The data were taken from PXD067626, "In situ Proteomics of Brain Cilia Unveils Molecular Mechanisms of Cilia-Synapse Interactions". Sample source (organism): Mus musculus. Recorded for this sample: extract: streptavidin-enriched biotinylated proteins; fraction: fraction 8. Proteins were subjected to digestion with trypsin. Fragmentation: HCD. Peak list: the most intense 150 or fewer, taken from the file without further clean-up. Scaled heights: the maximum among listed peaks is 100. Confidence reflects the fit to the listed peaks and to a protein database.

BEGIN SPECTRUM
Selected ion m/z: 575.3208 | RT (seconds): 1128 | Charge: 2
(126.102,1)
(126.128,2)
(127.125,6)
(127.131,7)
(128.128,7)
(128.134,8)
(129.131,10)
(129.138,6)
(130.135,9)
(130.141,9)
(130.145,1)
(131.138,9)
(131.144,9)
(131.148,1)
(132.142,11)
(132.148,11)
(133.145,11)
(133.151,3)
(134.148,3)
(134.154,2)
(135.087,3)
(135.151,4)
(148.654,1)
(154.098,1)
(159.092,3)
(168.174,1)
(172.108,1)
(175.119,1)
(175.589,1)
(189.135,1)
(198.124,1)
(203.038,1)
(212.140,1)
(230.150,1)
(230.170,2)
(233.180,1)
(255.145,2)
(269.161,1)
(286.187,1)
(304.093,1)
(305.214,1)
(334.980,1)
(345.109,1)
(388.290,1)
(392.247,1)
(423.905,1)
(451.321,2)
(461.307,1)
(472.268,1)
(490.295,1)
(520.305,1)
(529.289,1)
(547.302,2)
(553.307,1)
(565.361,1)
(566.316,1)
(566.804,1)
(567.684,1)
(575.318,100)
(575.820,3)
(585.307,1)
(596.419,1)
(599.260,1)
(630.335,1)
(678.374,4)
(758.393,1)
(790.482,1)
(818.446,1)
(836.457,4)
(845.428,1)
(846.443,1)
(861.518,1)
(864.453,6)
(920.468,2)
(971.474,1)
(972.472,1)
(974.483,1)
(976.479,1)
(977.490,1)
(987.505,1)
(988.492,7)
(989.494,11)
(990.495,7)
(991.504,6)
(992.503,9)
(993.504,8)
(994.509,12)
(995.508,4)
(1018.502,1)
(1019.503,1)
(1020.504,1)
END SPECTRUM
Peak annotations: [(189.135, "y1 +R[Methyl]"), (286.187, "y2 +P"), (472.268, "y3 +W"), (529.289, "y4 +G"), (630.335, "y5 +T"), (758.393, "y6 +Q"), (392.247, "b1 +[TMTpro]-S"), (520.305, "b2 +Q"), (678.374, "b4 +TG"), (864.453, "b5 +W"), (172.108, "y1-NH3"), (269.161, "y2-NH3"), (846.443, "b5-H2O"), (836.457, "a5"), (566.316, "prec-H2O²⁺"), (566.804, "prec-NH3²⁺"), (575.318, "prec²⁺"), (159.092, "immonium W"), (305.214, "tag ion"), (126.128, "reporter"), (127.125, "reporter"), (127.131, "reporter"), (128.128, "reporter"), (128.134, "reporter"), (129.131, "reporter"), (129.138, "reporter"), (130.135, "reporter"), (130.141, "reporter"), (130.145, "reporter"), (131.138, "reporter"), (131.144, "reporter"), (131.148, "reporter"), (132.142, "reporter"), (132.148, "reporter"), (133.145, "reporter"), (133.151, "reporter"), (134.148, "reporter"), (134.154, "reporter"), (135.151, "reporter"), (575.820, "prec²⁺ isotope")]
Best hit: [TMTpro]-SQTGWPR[Methyl] 0.90
Modifications: a TMTpro tag on the N-terminus and methylation on R7 | Mass error: +0.7 ppm | Share of listed intensity explained: 72% | From protein: Cleavage and polyadenylation specificity factor subunit 5 (Nudt21, Q9CQF3) | Residues: 9-15 | Order not shown by the fragments: none